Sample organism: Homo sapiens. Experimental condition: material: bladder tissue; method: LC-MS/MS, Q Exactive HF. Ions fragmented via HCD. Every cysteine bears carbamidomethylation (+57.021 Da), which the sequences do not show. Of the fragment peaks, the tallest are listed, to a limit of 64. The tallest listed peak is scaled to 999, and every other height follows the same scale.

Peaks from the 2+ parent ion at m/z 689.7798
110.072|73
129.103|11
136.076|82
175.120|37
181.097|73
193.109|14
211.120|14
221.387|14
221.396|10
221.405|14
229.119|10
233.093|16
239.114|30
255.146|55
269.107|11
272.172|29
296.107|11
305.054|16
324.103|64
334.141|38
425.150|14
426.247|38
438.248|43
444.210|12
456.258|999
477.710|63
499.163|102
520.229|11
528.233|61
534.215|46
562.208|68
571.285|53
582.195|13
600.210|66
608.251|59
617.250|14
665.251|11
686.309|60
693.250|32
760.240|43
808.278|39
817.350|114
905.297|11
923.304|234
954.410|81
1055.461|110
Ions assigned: 110.072: immonium H | 136.076: immonium Y | 175.120: y1 | 211.120: internal TH-CO | 239.114: internal TH | 255.146: y2-NH3 | 269.107: internal HM | 272.172: y2 | 296.107: a2 | 324.103: b2 | 425.150: b3 | 438.248: y4-H2O | 456.258: y4 | 477.710: y8++ | 499.163: internal HMDD | 528.233: y9++ | 534.215: a4 | 562.208: b4 | 571.285: y5 | 608.251: y10++ | 665.251: a5 | 686.309: y6 | 693.250: b5 | 808.278: b6 | 817.350: y7 | 905.297: b7-H2O | 923.304: b7 | 954.410: y8 | 1055.461: y9
Best match: YCTHMDDPSPR
Conf.: 99%
Close rivals: nothing close
Precursor error: +0.6 ppm
Backbone bonds with an ion: 9 of 10
Protein match: Carbonic anhydrase 12 (CA12, O43570)
Protein positions: 258-268
Species: Homo sapiens
Stretches of unproven order: P8-S9